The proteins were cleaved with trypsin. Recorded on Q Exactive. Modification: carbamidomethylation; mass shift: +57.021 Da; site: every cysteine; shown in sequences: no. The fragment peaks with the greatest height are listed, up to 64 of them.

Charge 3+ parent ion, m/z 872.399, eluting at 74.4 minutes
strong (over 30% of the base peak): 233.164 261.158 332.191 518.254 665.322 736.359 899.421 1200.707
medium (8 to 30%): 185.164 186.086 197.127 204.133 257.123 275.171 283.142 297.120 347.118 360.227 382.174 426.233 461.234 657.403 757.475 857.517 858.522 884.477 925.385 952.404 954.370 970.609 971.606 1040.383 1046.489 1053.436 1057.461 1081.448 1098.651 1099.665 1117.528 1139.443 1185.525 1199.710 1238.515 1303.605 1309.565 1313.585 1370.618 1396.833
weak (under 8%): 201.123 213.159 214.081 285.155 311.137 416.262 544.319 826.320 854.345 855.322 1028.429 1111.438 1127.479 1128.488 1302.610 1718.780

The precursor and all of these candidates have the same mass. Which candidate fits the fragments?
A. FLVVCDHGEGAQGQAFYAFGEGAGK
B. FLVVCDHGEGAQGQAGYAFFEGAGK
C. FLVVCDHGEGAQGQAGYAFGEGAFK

A fits best.

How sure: almost certain
Annotation:
m/z 185.164: int. LV-CO
m/z 186.086: int. QG
m/z 204.133: y2
m/z 213.159: int. LV
m/z 233.164: a2
m/z 257.123: int. GAQ
m/z 261.158: b2
m/z 275.171: y3
m/z 283.142: int. FY-CO
m/z 311.137: int. FY
m/z 332.191: y4
m/z 360.227: b3
m/z 382.174: int. AFY
m/z 461.234: y5
m/z 518.254: y6
m/z 665.322: y7
m/z 736.359: y8
m/z 899.421: y9
m/z 1046.489: y10
m/z 1117.528: y11
m/z 1128.488: y22++
m/z 1185.525: b11
m/z 1302.610: y13
m/z 1303.605: y13 M+1
m/z 1313.585: b12
m/z 1370.618: b13
Probably mixed in: SSGDPVTQITVLQGAIR (2+, m/z 871.47): b4 347.118, y4 416.262, y5 544.319, y6 657.403, y8 857.517, y10 1098.651, y11 1199.710